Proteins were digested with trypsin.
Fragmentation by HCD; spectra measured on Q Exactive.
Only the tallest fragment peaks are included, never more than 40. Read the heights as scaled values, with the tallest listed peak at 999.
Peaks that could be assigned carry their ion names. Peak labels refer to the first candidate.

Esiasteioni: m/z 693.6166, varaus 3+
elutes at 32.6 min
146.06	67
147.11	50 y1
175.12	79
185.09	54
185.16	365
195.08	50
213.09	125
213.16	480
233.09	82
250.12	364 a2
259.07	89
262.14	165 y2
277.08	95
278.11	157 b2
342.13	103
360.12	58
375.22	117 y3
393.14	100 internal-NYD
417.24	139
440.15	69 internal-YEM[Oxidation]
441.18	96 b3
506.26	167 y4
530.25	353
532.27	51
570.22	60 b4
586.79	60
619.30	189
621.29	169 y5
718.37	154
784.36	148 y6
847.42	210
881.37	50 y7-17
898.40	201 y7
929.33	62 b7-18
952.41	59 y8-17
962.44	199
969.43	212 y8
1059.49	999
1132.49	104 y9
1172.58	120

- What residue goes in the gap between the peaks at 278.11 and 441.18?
  The gap is 163.07, which matches tyrosine (Y), residue mass 163.06.

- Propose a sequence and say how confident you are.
  NYYEM[Oxidation]ETYANYDMLDK (99%)

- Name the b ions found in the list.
  b2, b3 and b4.

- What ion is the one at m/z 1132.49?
  Peak at m/z 1132.49, assigned y9: the last 9 residues (YANYDMLDK), charge 1+.

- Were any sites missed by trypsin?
  None.

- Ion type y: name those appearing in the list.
  y1, y2, y3, y4, y5, y6, y7, y8 and y9.